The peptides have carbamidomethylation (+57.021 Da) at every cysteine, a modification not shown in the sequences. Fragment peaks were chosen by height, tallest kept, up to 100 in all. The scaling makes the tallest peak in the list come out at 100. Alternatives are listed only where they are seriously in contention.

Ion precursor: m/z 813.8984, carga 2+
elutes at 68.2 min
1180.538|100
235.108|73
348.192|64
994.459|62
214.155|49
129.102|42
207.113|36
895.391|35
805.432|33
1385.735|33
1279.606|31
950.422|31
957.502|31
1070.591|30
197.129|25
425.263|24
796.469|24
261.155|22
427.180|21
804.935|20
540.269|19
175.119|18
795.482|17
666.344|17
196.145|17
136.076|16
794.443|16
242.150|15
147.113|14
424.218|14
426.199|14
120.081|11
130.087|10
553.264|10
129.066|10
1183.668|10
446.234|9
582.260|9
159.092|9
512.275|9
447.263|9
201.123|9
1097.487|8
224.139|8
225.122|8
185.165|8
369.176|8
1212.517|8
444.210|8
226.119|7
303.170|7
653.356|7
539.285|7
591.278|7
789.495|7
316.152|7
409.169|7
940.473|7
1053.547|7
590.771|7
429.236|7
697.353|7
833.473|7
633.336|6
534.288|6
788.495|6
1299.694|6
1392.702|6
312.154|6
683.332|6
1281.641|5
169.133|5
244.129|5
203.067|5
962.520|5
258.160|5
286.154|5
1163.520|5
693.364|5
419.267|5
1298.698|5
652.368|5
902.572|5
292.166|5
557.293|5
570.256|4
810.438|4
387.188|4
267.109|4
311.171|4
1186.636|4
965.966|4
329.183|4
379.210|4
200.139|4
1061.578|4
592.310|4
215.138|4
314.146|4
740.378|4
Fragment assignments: immonium F = 120.08 | immonium W = 159.09 | y1 = 175.12 | a2 = 207.11 | b2 = 235.11 | b3 = 348.19 | a4 = 419.27 | y3 = 425.26 | b4 = 447.26 | y9-NH3²⁺ = 582.26 | y9²⁺ = 590.77 | y9²⁺ M+1 = 591.28 | b5 = 633.34 | y7 = 895.39 | y8 = 994.46 | y9-NH3 = 1163.52 | y9 = 1180.54 | y10 = 1279.61 | y11 = 1392.70
Best match: SFLVWVN(-17.03)EEDHLR
Probability correct: 70%

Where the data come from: Taxon: Mus musculus. enzyme=trypsin. Fragmentation was carried out by HCD, with Q Exactive HF as the instrument.